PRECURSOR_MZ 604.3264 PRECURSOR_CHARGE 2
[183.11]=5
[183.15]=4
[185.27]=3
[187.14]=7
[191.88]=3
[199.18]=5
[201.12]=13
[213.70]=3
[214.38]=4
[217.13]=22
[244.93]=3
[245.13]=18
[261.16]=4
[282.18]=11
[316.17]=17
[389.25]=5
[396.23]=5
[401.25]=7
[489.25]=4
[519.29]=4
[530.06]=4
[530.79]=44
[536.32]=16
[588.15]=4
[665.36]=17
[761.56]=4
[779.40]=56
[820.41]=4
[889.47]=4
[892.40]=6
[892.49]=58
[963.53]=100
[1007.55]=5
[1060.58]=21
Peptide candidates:
#1 FPALNEFTIR - 99%
PTMs: none | Formula: C57H86N14O15 | Theoretical neutral mass: 1206.6397 Da | Mass error: -1.2 ppm | Intensity explained: 80% | Cleavages seen: 7 of 9 | Residues whose order the peaks leave open: T8-R10
Fragment annotation:
217.13 → a2
245.13 → b2
282.18 → internal-PAL
316.17 → b3
389.25 → y3
396.23 → internal-PALN
519.29 → y4-17
530.79 → y9(2+)
536.32 → y4
665.36 → y5
779.40 → y6
892.49 → y7
963.53 → y8
1060.58 → y9

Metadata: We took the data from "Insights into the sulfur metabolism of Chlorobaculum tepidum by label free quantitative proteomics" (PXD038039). Origin (species): Chlorobaculum tepidum TLS. Recorded for this sample: material: extracellular sulfur globules; time: 40 hours post incubation. Digested with trypsin. Acquired with HCD fragmentation.